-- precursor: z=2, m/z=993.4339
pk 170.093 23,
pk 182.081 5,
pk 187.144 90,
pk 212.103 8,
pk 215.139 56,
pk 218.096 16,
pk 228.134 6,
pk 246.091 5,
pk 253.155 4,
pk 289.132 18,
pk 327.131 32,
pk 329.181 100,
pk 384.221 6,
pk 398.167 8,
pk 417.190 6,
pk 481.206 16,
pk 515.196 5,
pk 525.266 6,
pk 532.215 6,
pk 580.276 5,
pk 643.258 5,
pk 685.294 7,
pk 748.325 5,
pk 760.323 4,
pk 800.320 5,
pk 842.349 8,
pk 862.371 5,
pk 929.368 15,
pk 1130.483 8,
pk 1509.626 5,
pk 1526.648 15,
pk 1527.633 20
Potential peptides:
* TINMPNDATVEDC[+57.0215]KQSY	0.99
PTMs: carbamidomethylation on C13
Theoretical neutral mass: 1984.8506 Da
Explained intensity: 78%
Bonds covered: 8 of 16
Observed mass: 1984.853 Da
Order taken from the database: T1-I2, P5-V10, K14-S16
Peak annotations:
| m/z | ion |
|---|---|
| 182.081 | y1 |
| 525.266 | y4 |
| 685.294 | y5 |
| 800.320 | y6 |
| 929.368 | y7 |
| 1526.648 | y13 |
| 215.139 | b2 |
| 329.181 | b3 |
| 1509.626 | y13-NH3 |
| 187.144 | a2 |
| 212.103 | int PN |
| 218.096 | int NM-CO |
| 228.134 | int IN |
| 246.091 | int NM |
| 289.132 | int C[+57.0215]K |
| 327.131 | int PND |
| 398.167 | int PNDA |
| 417.190 | int C[+57.0215]KQ |
| 532.215 | int DC[+57.0215]KQ |

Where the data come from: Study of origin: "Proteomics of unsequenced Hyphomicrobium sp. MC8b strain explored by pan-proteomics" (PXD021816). The material is from Hyphomicrobium sp. MC8b. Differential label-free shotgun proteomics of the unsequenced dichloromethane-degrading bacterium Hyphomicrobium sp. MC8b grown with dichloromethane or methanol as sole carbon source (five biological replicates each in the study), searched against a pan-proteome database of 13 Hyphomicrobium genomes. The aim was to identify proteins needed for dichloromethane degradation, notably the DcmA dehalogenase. Experimental condition: strain: MC8b; material: cells; medium: mineral minimal medium; time: exponential phase; genome: PRJEB40967. Protease used: trypsin. Note that the instrument was Q Exactive HF.